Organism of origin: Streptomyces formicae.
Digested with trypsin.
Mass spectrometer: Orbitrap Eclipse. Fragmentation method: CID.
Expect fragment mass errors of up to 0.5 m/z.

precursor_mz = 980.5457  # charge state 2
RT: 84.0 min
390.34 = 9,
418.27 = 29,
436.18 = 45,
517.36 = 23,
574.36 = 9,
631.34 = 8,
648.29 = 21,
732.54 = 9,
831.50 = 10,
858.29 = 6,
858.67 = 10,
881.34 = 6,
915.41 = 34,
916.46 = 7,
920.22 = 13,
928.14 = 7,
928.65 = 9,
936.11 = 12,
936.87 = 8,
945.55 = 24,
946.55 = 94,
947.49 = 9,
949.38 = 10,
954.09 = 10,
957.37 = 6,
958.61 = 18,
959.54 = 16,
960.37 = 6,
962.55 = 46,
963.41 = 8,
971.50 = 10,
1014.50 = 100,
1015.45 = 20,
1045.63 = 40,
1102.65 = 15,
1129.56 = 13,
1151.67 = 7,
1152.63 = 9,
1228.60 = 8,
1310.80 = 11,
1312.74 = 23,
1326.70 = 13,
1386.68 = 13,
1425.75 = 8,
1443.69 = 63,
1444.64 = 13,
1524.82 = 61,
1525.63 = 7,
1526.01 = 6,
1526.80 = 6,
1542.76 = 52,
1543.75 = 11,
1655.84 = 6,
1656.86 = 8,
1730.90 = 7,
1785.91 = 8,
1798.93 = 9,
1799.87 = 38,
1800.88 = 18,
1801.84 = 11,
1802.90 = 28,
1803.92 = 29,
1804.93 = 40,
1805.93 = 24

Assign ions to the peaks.
mz,ion
436.18,y_4
648.29,y_6
858.29,y_8
915.41,y_9
1014.50,y_10
1129.56,y_11
1228.60,y_12
1386.68,y_14
1443.69,y_15
1542.76,y_16
418.27,b_1
517.36,b_2
574.36,b_3
631.34,b_4
732.54,b_5
831.50,b_6
946.55,b_7
1045.63,b_8
1102.65,b_9
1312.74,b_11
1524.82,b_13
1785.91,b_16
1425.75,y_15-H2O
928.65,b_7-H2O
390.34,a_1
971.50,p-H2O^2
916.46,y_9 iso1
947.49,b_7 iso1
1015.45,y_10 iso1
1444.64,y_15 iso1
1525.63,b_13 iso1
1543.75,y_16 iso1

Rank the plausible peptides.
(+304.21)-LVGGTVDVGPLPDGGFR, confident

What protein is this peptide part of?
histidine kinase (KY5_2455, A0A291Q7K1), residues 424 to 440.

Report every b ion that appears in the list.
b1, b2, b3, b4, b5, b6, b7, b8, b9, b11, b13 and b16.

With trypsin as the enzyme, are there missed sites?
Zero missed sites.

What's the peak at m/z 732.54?
Assignment for m/z 732.54: b_5, i.e. the first 5 residues (LVGGT), charge 1+.